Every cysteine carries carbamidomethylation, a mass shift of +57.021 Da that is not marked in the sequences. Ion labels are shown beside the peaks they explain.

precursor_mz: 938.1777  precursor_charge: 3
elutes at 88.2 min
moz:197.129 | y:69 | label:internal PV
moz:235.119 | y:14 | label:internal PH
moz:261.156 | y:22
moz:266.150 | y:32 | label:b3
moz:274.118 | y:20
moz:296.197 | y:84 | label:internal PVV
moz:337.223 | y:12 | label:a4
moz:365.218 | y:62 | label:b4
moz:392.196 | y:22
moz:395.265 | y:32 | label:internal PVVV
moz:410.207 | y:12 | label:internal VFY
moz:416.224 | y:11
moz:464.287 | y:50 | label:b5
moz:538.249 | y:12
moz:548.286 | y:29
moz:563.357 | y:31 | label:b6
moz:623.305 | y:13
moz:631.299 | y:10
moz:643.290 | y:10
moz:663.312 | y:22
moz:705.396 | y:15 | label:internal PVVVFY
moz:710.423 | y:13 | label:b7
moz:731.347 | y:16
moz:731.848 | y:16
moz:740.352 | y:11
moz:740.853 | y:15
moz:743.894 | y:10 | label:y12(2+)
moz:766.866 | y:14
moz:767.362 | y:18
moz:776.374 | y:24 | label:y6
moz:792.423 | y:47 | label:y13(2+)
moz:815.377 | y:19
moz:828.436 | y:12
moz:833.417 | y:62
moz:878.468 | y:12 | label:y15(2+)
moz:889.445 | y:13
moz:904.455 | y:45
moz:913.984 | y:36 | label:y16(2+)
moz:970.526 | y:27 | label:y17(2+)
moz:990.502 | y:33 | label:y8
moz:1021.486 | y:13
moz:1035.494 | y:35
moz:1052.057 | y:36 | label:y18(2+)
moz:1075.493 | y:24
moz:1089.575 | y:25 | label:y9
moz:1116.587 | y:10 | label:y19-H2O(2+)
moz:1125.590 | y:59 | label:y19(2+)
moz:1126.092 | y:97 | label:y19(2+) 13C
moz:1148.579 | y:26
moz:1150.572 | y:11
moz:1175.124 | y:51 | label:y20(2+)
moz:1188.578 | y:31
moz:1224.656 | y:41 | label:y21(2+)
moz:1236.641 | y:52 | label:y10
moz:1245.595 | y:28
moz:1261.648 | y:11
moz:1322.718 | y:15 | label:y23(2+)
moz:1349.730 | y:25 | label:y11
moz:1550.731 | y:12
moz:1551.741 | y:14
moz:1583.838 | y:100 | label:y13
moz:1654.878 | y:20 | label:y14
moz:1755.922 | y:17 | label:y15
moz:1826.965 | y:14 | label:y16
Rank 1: (+26)-AAPVVVFYLATAPHLFVTICEQLAR - 80%; other - 20%
Precursor neutral mass: 2811.511 Da

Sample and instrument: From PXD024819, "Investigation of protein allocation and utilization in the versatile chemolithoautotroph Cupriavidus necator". The sample was obtained from Cupriavidus necator H16. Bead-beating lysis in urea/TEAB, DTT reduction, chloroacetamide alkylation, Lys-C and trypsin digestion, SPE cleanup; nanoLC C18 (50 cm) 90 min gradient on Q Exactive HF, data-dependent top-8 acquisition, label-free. For digestion, trypsin was used. MS2 spectra: HCD, acquired on Q Exactive HF.